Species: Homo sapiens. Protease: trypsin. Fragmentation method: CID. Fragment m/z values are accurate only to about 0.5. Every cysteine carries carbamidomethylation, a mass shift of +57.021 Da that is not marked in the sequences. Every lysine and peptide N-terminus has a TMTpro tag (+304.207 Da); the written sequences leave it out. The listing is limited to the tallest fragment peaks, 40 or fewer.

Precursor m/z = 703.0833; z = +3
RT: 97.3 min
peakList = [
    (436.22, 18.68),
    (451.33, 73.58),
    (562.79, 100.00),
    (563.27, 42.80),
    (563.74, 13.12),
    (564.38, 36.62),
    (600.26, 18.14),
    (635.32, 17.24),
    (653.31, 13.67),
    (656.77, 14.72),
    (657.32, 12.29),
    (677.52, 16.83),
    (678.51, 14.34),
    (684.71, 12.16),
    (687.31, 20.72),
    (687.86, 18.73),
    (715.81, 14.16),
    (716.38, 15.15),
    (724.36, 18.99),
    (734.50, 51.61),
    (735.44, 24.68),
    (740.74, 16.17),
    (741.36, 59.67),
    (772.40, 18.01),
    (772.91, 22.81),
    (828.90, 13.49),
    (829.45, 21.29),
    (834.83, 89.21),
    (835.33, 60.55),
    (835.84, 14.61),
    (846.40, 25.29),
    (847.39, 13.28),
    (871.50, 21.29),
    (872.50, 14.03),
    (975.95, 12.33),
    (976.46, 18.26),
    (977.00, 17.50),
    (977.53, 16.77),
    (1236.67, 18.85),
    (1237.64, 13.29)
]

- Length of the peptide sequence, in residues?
  13 residues.

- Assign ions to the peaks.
  y1	451.33
y2	564.38
y3	677.52
y4	734.50
y5	871.50
y12+++	563.27
b5	846.40
b8	1236.67
b9++	687.31
b10++	715.81
b11++	772.91
b12++	828.90
y4 M+1	735.44
b5 M+1	847.39
y5 M+1	872.50
b8 M+1	1237.64

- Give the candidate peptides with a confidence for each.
  DLELAYQVHGLLK [0.99]

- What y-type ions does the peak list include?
  y1, y2, y3, y4, y5 and y12.

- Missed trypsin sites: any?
  No missed sites.

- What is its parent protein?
  Small ribosomal subunit protein mS39 (PTCD3, Q96EY7), residues 428 to 440.

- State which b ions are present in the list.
  b5, b8, b9, b10, b11 and b12.